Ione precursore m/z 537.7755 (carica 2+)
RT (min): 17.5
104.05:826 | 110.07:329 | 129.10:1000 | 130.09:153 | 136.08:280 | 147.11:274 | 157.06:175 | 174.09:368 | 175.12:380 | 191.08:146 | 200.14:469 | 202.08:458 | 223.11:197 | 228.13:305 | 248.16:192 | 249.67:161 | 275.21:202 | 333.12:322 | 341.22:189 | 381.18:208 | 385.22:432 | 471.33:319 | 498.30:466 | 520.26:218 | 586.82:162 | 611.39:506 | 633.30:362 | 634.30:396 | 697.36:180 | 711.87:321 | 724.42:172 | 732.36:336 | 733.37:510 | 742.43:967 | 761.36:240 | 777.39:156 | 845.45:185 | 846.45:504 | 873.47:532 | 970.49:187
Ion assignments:
mz,ion
147.11,y(1) +K
248.16,y(2) +T
385.22,y(3) +H
498.30,y(4) +L
611.39,y(5) +I
742.43,y(6) +M
873.47,y(7) +M
202.08,b(2) +NS
333.12,b(3) +M
129.10,y(1)-H2O
130.09,y(1)-NH3
724.42,y(6)-H2O
174.09,a(2)
104.05,Imm-M
110.07,Imm-H
Peptide matches:
* NSMMILHTK (0.99)
Modifications: none
Monoisotopic mass: 1073.5362 Da
Explained intensity: 51%
Cleavages seen: 7 of 8
Order taken from the database: N1-S2
Likely interfering peptide: NLLVSGANER, 2+, precursor 536.79. Ions: y(1) 175.12, b(2) 228.13, b(3) 341.22, y(6) 633.30, y(7) 732.36, y(8) 845.45

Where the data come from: Sample from Akkermansia muciniphila ATCC BAA-835. Conditions of this sample: strain: MucT (ATCC BAA-835); material: cells; medium: basal medium; treatment: vehicle control; time: 21 h. The protease used was trypsin. Spectra were recorded on Orbitrap Exploris 480 using HCD fragmentation.